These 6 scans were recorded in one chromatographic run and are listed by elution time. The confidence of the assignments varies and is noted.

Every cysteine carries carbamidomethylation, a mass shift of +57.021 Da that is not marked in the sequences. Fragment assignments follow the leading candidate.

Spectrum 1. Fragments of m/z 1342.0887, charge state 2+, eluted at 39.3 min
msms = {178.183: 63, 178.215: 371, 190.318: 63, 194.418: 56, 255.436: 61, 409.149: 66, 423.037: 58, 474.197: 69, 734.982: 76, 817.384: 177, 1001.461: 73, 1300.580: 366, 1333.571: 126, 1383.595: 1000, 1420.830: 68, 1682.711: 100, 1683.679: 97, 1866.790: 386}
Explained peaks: {"1383.595": "y14+", "1682.711": "y17+", "1866.790": "y19+", "474.197": "b4+", "817.384": "b8+", "1001.461": "b10+", "1300.580": "b13+", "1333.571": "prec-NH3++"}
Top hit: WSAEASGKPSPSDPGSGTATMMNSSSR
How sure: 0.60

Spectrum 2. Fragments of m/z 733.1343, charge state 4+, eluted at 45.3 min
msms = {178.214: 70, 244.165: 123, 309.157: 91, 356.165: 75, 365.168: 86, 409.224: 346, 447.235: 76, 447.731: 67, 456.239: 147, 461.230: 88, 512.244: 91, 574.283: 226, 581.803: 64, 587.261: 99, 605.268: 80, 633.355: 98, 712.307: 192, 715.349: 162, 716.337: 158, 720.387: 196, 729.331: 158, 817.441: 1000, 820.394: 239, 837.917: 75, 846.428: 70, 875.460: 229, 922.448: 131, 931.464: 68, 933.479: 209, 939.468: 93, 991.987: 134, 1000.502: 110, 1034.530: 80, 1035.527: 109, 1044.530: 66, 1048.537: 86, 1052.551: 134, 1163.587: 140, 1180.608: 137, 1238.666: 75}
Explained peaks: {"244.165": "y2+", "633.355": "y6+", "720.387": "y7+", "817.441": "y8+", "409.224": "y8++", "1238.666": "y12+", "875.460": "y17++", "729.331": "b6+", "365.168": "b6++", "939.468": "b8+", "1052.551": "b9+", "1180.608": "b10+", "846.428": "b15++", "1000.502": "b18++", "712.307": "b6-NH3+", "356.165": "b6-H2O++", "922.448": "b8-NH3+", "461.230": "b8-H2O++", "1035.527": "b9-NH3+", "1163.587": "b10-NH3+", "581.803": "b10-H2O++", "837.917": "b15-NH3++", "991.987": "b18-NH3++", "1048.537": "b19-NH3++", "309.157": "internal NPP", "512.244": "internal PGKDN", "574.283": "internal PSSSSK"}
Top hit: QTFTHNPLLQPGKDNPPNIPSSSSKPK
How sure: 0.90
Calculated mass: 2928.5094 Da
Protein match: Mitochondrial inner membrane protein OXA1L (OXA1L, Q15070)
Protein positions: 399-425

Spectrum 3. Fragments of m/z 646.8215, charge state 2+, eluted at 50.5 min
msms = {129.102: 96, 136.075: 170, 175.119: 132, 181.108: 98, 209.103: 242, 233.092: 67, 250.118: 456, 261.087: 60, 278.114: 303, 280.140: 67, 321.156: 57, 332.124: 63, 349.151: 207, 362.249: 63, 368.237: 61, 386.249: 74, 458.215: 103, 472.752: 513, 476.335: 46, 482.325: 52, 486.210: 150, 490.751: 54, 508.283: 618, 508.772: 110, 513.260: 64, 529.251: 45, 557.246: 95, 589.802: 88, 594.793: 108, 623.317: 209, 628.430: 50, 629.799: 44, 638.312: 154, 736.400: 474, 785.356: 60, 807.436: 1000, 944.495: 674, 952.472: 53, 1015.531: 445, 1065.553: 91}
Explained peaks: {"175.119": "y1+", "508.283": "y4+", "623.317": "y5+", "736.400": "y6+", "807.436": "y7+", "944.495": "y8+", "472.752": "y8++", "1015.531": "y9+", "589.802": "y10++", "278.114": "b2+", "349.151": "b3+", "486.210": "b4+", "557.246": "b5+", "785.356": "b7+", "261.087": "b2-NH3+", "332.124": "b3-NH3+", "250.118": "a2+", "321.156": "a3+", "458.215": "a4+", "529.251": "a5+", "638.312": "prec-NH3++", "181.108": "internal AH-CO", "209.103": "internal AH", "280.140": "internal AHA", "136.075": "Imm-Y"}
Top hit: NYAHALDGLYR
How sure: 0.99
Calculated mass: 1291.6309 Da
Protein match: Mitochondrial dicarboxylate carrier (SLC25A10, Q9UBX3)
Protein positions: 140-150

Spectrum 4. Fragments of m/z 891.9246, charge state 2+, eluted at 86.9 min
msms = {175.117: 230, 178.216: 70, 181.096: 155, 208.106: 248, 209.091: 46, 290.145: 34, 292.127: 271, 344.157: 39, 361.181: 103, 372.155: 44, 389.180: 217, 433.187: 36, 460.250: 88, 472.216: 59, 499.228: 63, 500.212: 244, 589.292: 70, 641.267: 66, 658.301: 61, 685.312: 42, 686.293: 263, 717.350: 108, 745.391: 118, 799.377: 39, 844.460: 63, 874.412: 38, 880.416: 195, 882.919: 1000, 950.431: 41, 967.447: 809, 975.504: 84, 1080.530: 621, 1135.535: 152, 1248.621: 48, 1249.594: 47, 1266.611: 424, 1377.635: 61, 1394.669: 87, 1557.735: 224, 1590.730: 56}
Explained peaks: {"175.117": "y1+", "290.145": "y2+", "361.181": "y3+", "460.250": "y4+", "589.292": "y5+", "717.350": "y6+", "880.416": "y7+", "967.447": "y8+", "1080.530": "y9+", "1266.611": "y10+", "1394.669": "y11+", "1557.735": "y12+", "389.180": "b3+", "344.157": "y3-NH3+", "1249.594": "y10-NH3+", "1377.635": "y11-NH3+", "208.106": "b2-H2O+", "209.091": "b2-NH3+", "372.155": "b3-NH3+", "499.228": "b4-H2O+", "500.212": "b4-NH3+", "685.312": "b5-H2O+", "686.293": "b5-NH3+", "799.377": "b6-NH3+", "1590.730": "b13-H2O+", "882.919": "prec-H2O++", "292.127": "internal YQ"}
Top hit: QPYQWLSYQEVADR
How sure: 0.99
Calculated mass: 1781.8373 Da
Protein match: Long-chain-fatty-acid--CoA ligase 6 (ACSL6, Q9UKU0)
Protein positions: 116-129

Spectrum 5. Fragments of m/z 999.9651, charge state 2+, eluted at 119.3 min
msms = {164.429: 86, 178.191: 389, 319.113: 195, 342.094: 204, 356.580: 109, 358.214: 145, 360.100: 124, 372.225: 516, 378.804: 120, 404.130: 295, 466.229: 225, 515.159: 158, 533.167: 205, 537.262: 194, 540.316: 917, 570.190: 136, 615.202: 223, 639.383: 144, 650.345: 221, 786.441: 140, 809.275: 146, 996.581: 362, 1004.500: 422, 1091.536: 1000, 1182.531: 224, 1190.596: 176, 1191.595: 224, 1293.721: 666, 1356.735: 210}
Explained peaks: {"372.225": "y4+", "540.316": "y6+", "639.383": "y7+", "786.441": "y8+", "996.581": "y10+", "1293.721": "y13+", "360.100": "b3+", "342.094": "b3-H2O+", "358.214": "internal PLF"}
Top hit: EDDCWPAEPLFVPAPGAK
How sure: 0.90
Calculated mass: 1997.9193 Da
Protein match: Beta,beta-carotene 15,15'-dioxygenase (BCO1, Q9HAY6)
Protein positions: 450-467

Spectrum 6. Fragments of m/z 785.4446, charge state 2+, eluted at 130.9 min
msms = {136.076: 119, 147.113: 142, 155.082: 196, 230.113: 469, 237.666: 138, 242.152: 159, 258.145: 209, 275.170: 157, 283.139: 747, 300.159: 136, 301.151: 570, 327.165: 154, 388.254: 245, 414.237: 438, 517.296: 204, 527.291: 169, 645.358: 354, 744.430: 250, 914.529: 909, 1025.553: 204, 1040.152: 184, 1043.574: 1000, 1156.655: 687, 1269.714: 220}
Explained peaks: {"147.113": "y1+", "275.170": "y2+", "388.254": "y3+", "517.296": "y4+", "645.358": "y5+", "744.430": "y6+", "914.529": "y8+", "1043.574": "y9+", "1156.655": "y10+", "301.151": "b3+", "414.237": "b4+", "258.145": "y2-NH3+", "1025.553": "y9-H2O+", "155.082": "b2-H2O+", "283.139": "b3-H2O+", "230.113": "internal TQ", "242.152": "internal QL"}
Top hit: ATQLLEGLVQELQK
How sure: 0.99
Calculated mass: 1568.8774 Da

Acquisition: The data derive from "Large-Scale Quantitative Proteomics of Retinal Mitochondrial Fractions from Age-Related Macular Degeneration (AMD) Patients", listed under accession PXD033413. Species of origin: Homo sapiens. Recorded for this sample: material: retinal pigment epithelium, organelle-enriched fraction; clinical group: early AMD (Minnesota Grading System stage 2). The protease used was trypsin. Instrument used: Orbitrap Fusion Lumos.